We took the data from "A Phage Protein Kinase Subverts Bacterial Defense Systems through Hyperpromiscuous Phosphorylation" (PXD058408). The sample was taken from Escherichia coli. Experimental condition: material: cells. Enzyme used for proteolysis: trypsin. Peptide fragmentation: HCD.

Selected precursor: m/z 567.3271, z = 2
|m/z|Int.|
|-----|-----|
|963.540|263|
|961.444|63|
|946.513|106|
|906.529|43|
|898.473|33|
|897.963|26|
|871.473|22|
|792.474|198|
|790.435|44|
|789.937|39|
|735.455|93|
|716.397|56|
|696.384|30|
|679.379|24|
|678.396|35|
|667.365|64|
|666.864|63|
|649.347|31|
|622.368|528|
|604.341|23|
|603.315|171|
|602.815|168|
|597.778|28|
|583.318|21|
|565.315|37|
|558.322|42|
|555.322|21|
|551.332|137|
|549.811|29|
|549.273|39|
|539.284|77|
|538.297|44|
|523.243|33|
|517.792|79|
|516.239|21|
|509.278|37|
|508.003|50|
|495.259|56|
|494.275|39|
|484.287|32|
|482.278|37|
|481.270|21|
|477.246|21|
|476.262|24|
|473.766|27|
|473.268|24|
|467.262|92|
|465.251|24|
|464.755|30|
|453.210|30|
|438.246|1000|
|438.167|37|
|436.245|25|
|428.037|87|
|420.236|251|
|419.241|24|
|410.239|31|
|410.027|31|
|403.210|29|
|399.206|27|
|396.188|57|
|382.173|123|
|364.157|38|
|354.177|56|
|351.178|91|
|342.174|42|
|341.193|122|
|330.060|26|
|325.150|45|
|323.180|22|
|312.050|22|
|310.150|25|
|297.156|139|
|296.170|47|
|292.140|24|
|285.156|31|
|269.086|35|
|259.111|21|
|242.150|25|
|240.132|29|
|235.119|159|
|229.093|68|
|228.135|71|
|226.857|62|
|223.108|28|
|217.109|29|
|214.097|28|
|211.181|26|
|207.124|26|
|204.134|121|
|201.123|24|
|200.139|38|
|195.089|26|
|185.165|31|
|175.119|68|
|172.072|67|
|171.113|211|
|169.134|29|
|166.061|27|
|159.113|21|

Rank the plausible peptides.
GIGNGIAIPHGK [firm, 99%]

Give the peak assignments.
mz,ion
204.134,y2
341.193,y3
438.246,y4
551.332,y5
622.368,y6
735.455,y7
792.474,y8
906.529,y9
963.540,y10
482.278,y10 2+
171.113,b2
228.135,b3
342.174,b4
583.318,b7
494.275,b11 2+
323.180,y3-H2O
420.236,y4-H2O
946.513,y10-NH3
473.766,y10-NH3 2+
325.150,b4-NH3
382.173,b5-NH3
495.259,b6-NH3
565.315,b7-H2O
678.396,b8-H2O
679.379,b8-NH3
200.139,a3
555.322,a7
558.322,parent-H2O 2+
172.072,int(GN)
195.089,int(HG)
207.124,int(PH-CO)
229.093,int(GNG)
235.119,int(PH)
242.150,int(GIA)
285.156,int(IGN)
292.140,int(PHG)
419.241,int(AIPH)

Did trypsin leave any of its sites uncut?
None present.

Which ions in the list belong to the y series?
y2, y3, y4, y5, y6, y7, y8, y9 and y10.

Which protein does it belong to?
Nitrogen regulatory protein (ptsN, P69829), residues 64 to 75.

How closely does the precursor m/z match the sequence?
The calculated m/z is 567.3249, so the error is +3.8 ppm.